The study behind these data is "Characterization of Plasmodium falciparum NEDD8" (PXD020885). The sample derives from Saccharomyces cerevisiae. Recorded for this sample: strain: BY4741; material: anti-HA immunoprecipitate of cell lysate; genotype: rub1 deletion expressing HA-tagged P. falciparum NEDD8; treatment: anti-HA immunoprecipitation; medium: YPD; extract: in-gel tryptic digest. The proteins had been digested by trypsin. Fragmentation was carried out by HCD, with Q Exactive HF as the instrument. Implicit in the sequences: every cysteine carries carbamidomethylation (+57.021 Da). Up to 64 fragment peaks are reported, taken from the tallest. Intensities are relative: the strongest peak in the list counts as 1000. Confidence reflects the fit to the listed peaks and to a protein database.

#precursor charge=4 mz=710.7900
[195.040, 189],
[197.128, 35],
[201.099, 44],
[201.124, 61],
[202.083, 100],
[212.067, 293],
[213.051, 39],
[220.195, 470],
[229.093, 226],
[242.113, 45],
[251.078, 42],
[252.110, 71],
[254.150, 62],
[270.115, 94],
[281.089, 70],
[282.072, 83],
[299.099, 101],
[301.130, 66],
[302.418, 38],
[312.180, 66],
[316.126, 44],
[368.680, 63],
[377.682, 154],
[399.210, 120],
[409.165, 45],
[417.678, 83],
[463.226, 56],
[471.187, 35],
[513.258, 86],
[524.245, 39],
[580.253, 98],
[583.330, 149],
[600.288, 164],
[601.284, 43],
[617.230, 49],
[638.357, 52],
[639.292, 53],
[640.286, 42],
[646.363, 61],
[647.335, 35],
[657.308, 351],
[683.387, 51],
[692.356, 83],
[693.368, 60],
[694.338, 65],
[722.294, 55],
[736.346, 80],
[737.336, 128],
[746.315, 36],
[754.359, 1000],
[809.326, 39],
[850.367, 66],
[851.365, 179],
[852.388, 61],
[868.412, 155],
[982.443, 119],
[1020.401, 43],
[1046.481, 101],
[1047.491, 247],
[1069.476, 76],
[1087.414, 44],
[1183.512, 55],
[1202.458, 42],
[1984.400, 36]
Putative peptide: NNSGYYHNSYDNNNNSNNPGSNSHR (very strong, 99%)
PTMs: none; Elemental formula: C113H158N42O46; Calculated monoisotopic mass: 2839.1315 Da; Precursor error: -0.2 ppm; Matched intensity: 57%; From protein: Protein SSD1 (SSD1, P24276); Protein positions: 124-148; Order taken from the database: G4-N14, H24-R25
Ions assigned: [(201.099, "a2"), (202.083, "int(NS)"), (212.067, "b2-NH3"), (229.093, "b2"), (242.113, "int(PGS)"), (252.110, "int(HN)"), (299.099, "b3-NH3"), (301.130, "int(YH)"), (312.180, "y2"), (316.126, "b3"), (368.680, "y7-H2O^2"), (377.682, "y7^2"), (399.210, "y3"), (471.187, "int(SGYY)"), (513.258, "y4"), (600.288, "y5"), (639.292, "y6-H2O"), (640.286, "y6-NH3"), (657.308, "y6"), (736.346, "y7-H2O"), (737.336, "y7-NH3"), (754.359, "y7"), (851.365, "y8-NH3"), (868.412, "y8"), (982.443, "y9"), (1069.476, "y10"), (1183.512, "y11")]